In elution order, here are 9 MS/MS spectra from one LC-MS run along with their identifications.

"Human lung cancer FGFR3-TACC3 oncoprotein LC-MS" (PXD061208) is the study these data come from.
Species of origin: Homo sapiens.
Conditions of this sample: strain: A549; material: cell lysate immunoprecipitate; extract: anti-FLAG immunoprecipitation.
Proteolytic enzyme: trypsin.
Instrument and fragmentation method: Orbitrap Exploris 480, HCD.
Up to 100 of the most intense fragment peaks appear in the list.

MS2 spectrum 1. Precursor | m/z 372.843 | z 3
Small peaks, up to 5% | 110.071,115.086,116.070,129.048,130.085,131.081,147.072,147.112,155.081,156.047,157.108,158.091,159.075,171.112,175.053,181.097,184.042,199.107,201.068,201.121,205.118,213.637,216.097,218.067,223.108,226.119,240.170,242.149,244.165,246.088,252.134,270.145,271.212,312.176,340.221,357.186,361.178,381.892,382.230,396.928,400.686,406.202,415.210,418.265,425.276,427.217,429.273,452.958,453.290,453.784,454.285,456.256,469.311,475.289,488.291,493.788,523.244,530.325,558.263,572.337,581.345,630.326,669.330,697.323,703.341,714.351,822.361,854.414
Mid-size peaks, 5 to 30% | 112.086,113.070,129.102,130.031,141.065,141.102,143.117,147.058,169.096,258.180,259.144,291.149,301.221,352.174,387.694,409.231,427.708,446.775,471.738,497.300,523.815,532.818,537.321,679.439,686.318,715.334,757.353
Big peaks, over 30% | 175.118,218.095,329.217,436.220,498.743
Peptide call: C[+71.0371]APAGERGER [high, 90%]
Protein's organism: Homo sapiens
What each peak is:
436.220	y8(2+)
218.095	a2
175.118	y1
147.058	a1
387.694	y7(2+)
427.708	y8-17(2+)
757.353	y7-17
471.738	y9(2+)
141.102	AP-28 internal
686.318	y6-17
291.149	y8(3+)
169.096	AP internal
352.174	y6(2+)
259.144	y4(2+)
112.086	Imm-R-17
246.088	b2
427.217	y8-18(2+)
361.178	y3
226.119	PAG internal
854.414	y8-17
703.341	y6
181.097	y3(2+)
158.091	y1-17
157.108	y1-18

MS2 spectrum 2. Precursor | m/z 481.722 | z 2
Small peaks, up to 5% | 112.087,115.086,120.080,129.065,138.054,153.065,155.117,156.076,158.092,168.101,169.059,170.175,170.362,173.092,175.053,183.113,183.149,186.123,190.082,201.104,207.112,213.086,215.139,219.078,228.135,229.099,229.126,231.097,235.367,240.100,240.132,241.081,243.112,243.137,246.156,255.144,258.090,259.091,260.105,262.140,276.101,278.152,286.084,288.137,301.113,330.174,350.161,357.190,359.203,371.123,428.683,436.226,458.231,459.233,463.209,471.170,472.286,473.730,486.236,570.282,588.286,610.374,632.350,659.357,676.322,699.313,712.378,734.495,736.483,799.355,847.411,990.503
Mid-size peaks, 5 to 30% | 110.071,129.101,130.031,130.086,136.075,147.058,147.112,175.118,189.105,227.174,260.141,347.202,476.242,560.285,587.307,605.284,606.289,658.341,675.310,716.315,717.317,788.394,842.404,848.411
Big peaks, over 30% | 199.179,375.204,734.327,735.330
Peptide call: C[+71.0371]LDGQPMK [high, 90%]
Protein's organism: Homo sapiens
What each peak is:
375.204	y3
260.141	a2
129.101	y1-18
675.310	y6
147.112	y1
147.058	a1
130.086	y1-17
560.285	y5
788.394	y7
278.152	y2
486.236	y4-17
288.137	b2

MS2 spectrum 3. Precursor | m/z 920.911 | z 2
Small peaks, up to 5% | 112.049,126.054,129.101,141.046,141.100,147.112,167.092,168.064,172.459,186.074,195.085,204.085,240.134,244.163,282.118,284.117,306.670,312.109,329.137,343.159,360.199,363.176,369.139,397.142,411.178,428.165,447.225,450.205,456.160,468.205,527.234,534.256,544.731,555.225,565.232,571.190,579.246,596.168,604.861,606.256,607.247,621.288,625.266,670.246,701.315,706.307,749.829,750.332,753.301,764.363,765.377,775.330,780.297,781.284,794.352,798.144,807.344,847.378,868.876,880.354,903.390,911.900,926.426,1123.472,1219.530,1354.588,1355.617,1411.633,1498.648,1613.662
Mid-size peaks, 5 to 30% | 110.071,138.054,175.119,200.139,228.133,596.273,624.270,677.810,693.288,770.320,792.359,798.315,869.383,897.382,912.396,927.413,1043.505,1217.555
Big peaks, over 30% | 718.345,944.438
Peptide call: NLDSGHC[+71.0371]VPEPSSSGQR [high, 90%]
Protein's organism: Homo sapiens
What each peak is:
944.438	y9
718.345	y7
1217.555	y11
1043.505	y10
798.315	b7
897.382	b8
624.270	b6
770.320	a7
596.273	a6
110.071	Imm-H
912.396	precursor-17(2+)
869.383	a8
677.810	y12(2+)
228.133	b2
200.139	a2
175.119	y1
927.413	y9-17
807.344	y15(2+)
1123.472	b10
847.378	y8
750.332	y14(2+) isotope
701.315	y7-17
781.284	b7-17
1411.633	y13
282.118	SGH internal
749.829	y14(2+)
1613.662	y15
312.109	HC[+71.0371] internal
880.354	b8-17
911.900	precursor-18(2+)
456.160	SGHC[+71.0371] internal
1354.588	y12
926.426	y9-18
607.247	b6-17
343.159	b3
534.256	y5
447.225	y4
780.297	b7-18
621.288	y6
1498.648	y14
411.178	HC[+71.0371]V internal
706.307	y13(2+)
397.142	DSGH internal
284.117	HC[+71.0371]-28 internal
360.199	y3
606.256	b6-18
167.092	GH-28 internal
195.085	GH internal

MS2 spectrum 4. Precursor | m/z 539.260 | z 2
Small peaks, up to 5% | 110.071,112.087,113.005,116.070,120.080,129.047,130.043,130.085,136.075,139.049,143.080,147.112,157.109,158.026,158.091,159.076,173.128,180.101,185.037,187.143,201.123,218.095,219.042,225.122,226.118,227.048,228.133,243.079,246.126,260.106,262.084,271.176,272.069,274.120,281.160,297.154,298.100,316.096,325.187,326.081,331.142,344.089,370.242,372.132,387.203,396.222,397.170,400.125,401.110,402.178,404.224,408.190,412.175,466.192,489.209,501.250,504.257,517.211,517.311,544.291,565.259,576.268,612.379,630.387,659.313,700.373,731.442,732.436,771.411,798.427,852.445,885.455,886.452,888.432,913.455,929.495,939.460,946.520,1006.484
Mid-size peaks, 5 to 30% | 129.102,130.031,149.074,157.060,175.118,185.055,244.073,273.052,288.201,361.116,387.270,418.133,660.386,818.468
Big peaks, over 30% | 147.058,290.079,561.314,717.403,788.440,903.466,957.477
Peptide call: C[+71.0371]DAGVC[+71.0371]VLR [high, 90%]
Protein's organism: Homo sapiens
What each peak is:
788.440	y7
717.403	y6
147.058	a1
561.314	y4
903.466	y8
290.079	b2
175.118	y1
361.116	b3
660.386	y5
288.201	y2
387.270	y3
418.133	b4
271.176	y2-17
544.291	y4-17
274.120	VC[+71.0371] internal
158.091	y1-17
262.084	a2
246.126	VC[+71.0371]-28 internal
387.203	C[+71.0371]VL internal
771.411	y7-17
886.452	y8-18 isotope
885.455	y8-18
400.125	b4-18
281.160	y4(2+)
272.069	b2-18
700.373	y6-17
402.178	AGVC[+71.0371] internal
112.087	Imm-R-17
157.109	y1-18
331.142	GVC[+71.0371] internal
370.242	y3-17
228.133	AGV internal

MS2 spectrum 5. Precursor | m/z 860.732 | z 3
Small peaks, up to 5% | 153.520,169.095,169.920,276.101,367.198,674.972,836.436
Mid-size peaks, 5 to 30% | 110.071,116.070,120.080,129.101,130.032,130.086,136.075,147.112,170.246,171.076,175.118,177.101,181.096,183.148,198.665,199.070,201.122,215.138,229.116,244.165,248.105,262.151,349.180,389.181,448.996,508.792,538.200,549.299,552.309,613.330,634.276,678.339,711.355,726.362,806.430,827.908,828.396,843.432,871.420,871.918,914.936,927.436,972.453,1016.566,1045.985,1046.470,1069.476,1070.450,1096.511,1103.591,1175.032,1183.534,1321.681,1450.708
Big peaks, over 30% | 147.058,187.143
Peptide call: TIC[+71.0371]TFDSSGFESMSPIKETVSSR [high, 90%]
Protein's organism: Homo sapiens
What each peak is:
187.143	a2
1016.566	y9
972.453	y18(2+)
215.138	b2
120.080	Imm-F
914.936	y17(2+)
1096.511	y20(2+)
1103.591	y10
1183.534	y21(2+)
1045.985	y19(2+)
175.118	y1
1450.708	y13
1321.681	y12
678.339	y6
827.908	y15(2+)
201.122	TV internal
871.918	y16(2+) isotope
1175.032	y21-17(2+)
549.299	y5
349.180	y3
806.430	y7
552.309	y10(2+)
248.105	C[+71.0371]T-28 internal
389.181	b3
871.420	y16(2+)
508.792	y9(2+)
262.151	y2
276.101	C[+71.0371]T internal

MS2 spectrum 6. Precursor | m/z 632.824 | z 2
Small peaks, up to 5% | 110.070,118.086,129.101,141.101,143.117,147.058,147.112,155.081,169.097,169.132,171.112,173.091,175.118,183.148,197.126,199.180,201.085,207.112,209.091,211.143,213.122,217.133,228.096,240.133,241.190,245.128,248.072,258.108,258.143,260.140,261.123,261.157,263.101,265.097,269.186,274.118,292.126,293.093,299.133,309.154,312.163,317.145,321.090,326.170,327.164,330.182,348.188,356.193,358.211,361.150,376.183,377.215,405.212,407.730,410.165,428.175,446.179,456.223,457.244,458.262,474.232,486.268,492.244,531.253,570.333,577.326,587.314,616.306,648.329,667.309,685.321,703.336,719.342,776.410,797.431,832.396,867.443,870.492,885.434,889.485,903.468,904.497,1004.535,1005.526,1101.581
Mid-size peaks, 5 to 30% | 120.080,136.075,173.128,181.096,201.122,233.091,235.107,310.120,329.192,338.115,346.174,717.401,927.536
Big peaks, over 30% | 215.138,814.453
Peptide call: YC[+71.0371]LPFLQPGR [high, 90%]
Protein's organism: Homo sapiens
What each peak is:
814.453	y7
927.536	y8
136.075	Imm-Y
310.120	a2
120.080	Imm-F
338.115	b2
329.192	y3
717.401	y6
570.333	y5
407.730	y7(2+)
175.118	y1
486.268	PFLQ internal
358.211	LPF internal
797.431	y7-17
312.163	y3-17
1101.581	y9

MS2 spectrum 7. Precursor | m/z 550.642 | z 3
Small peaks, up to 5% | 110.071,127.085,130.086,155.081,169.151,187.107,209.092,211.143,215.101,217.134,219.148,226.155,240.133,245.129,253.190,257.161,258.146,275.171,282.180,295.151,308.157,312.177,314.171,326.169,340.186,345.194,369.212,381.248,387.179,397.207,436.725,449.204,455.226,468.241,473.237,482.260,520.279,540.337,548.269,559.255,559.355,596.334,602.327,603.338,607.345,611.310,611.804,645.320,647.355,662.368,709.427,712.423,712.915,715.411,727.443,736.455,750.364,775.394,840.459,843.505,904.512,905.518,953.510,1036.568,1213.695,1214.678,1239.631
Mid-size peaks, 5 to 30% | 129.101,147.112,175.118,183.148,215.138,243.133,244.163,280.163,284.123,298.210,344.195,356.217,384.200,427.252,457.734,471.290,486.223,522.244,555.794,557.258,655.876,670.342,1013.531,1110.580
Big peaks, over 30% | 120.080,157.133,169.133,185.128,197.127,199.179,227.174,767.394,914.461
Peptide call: LALLEPVFPIAC[+71.0371]HR [high, 90%]
Protein's organism: Homo sapiens
What each peak is:
767.394	y6
185.128	b2
199.179	LL-28 internal
120.080	Imm-F
197.127	PV internal
169.133	PV-28 internal
157.133	a2
227.174	LL internal
914.461	y7
557.258	y4
384.200	y6(2+)
457.734	y7(2+)
1110.580	y9
298.210	b3
670.342	y5
344.195	PVF internal
555.794	y9(2+)
183.148	PI-28 internal
243.133	LE internal
175.118	y1
486.223	y3
427.252	ALLE internal
215.138	LE-28 internal
1013.531	y8
356.217	LLE internal
750.364	y6-17
312.177	y2
211.143	PI internal
611.310	y10-18(2+)
245.129	FP internal
340.186	LEP internal
326.169	EPV internal
1239.631	y10
540.337	b5
736.455	b7
295.151	y2-17
217.134	FP-28 internal
308.157	EPV-18 internal
473.237	EPVF internal
110.071	Imm-H
282.180	PIA internal
611.804	y10-17(2+)

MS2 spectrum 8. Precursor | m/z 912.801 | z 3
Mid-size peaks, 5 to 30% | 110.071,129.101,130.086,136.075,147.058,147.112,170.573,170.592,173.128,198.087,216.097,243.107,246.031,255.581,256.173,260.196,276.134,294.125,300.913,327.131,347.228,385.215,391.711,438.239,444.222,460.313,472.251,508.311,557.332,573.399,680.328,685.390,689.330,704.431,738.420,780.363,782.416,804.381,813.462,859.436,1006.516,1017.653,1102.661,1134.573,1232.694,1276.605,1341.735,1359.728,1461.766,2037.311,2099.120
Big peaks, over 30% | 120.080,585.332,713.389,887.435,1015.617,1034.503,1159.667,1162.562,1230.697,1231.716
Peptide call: RVESIQC[+71.0371]FQNTEAGSPTIMLLSLK [high, 90%]
Protein's organism: Homo sapiens
What each peak is:
713.389	b6
1015.617	y9
1034.503	b8
120.080	b2-17(2+)
1159.667	y11
585.332	b5
887.435	b7
1162.562	b9
1230.697	y12
704.431	y6
689.330	b11(2+)
216.097	NT internal
460.313	y4
1276.605	b10
859.436	a7
680.328	b11-18(2+)
347.228	y3
129.101	y1-18
1102.661	y10
276.134	FQ internal
385.215	b3
147.112	y1
243.107	QN internal
198.087	NT-18 internal
1134.573	a9
508.311	y9(2+)
472.251	b4
573.399	y5
130.086	y1-17
260.196	y2
256.173	b2
1341.735	y13-18
780.363	b13-18(2+)
444.222	b7(2+)

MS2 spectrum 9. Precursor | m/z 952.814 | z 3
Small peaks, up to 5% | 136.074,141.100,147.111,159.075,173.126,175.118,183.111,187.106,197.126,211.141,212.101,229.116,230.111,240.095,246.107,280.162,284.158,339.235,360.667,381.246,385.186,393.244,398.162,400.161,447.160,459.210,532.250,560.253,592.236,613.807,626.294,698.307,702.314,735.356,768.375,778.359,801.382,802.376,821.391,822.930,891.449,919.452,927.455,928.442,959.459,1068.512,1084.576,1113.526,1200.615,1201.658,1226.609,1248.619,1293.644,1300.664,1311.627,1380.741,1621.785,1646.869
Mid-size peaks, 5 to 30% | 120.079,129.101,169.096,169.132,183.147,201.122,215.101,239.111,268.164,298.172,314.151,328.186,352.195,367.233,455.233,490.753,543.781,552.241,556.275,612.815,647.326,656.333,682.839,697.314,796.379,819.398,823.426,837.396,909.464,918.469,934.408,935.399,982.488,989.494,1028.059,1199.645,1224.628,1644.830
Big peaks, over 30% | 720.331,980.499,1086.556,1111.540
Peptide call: THLSEEVLAMLSASSTLPAVVPAGC[+71.0371]SSK [high, 90%]
Protein's organism: Homo sapiens
What each peak is:
1086.556	y11
720.331	y7
980.499	b9
1111.540	b10
490.753	b9(2+)
819.398	y8
268.164	PAV internal
909.464	b8
796.379	b7
647.326	b12-18(2+)
556.275	b10(2+)
169.096	PA internal
1224.628	b11
612.815	b11(2+)
455.233	b8(2+)
918.469	y9
697.314	b6
656.333	b12(2+)
682.839	b13-18(2+)
367.233	PAVV internal
201.122	LS internal
352.195	b3
552.241	y5
543.781	y11(2+)
989.494	y10
1199.645	y12
239.111	b2
183.147	LP-28 internal
129.101	y1-18
169.132	VP-28 internal
735.356	b14(2+)
141.100	PA-28 internal
702.314	y7-18
159.075	SA internal
211.141	LP internal
1200.615	y24-18(2+)
197.126	VP internal
173.126	LS-28 internal
1300.664	y26-18(2+)
229.116	EV internal
246.107	SAS internal
400.161	PAGC[+71.0371] internal
147.111	y1
360.667	y7(2+)
801.382	y8-18
1293.644	b12-18
891.449	b8-18
381.246	LPAV internal
802.376	y8-17
778.359	b7-18
183.111	LS-18 internal